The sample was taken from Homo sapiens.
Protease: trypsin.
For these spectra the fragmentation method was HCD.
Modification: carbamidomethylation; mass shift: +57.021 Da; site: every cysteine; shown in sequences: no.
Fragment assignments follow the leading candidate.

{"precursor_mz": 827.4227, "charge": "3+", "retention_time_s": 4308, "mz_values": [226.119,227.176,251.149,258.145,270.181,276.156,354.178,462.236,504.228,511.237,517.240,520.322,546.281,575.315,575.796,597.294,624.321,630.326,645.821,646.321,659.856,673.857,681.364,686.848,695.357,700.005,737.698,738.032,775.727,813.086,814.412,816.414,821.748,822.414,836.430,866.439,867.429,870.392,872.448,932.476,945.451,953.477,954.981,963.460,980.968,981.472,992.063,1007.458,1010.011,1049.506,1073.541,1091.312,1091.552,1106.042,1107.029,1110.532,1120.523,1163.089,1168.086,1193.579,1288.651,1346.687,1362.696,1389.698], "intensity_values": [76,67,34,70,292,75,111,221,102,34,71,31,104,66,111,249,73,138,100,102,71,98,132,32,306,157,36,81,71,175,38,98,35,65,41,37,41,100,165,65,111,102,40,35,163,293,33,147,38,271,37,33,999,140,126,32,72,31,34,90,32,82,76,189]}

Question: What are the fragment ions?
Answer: 276.156 y2 +EK; 462.236 y3 +W; 575.315 y4 +L; 866.439 y6 +QY; 1091.552 y8 +PQ; 546.281 y8++; 836.430 y14++; 980.968 y16++ +CE; 1049.506 y17++ +H; 700.005 y17+++; 1106.042 y18++ +L; 737.698 y18+++; 270.181 b2 +[Carbamyl]-LL; 520.322 b4 +LH; 1193.579 b10; 597.294 b10++; 645.821 b11++ +P; 1389.698 b12 +V; 695.357 b12++; 953.477 b16++; 1010.011 b17++ +L; 258.145 y2-H2O; 1073.541 y8-H2O; 686.848 b12-NH3++; 821.748 precursor-NH3+++; 226.119 int(PQ); 227.176 int(LL); 251.149 int(LH); 354.178 int(PQQ); 517.240 int(PQQY); 630.326 int(PQQYL); 646.321 b11++ M+1; 738.032 y18+++ M+1; 981.472 y16++ M+1

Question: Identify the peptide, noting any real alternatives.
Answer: [Carbamyl]-LLLHCEGRGNPVPQQYLWEK [99%]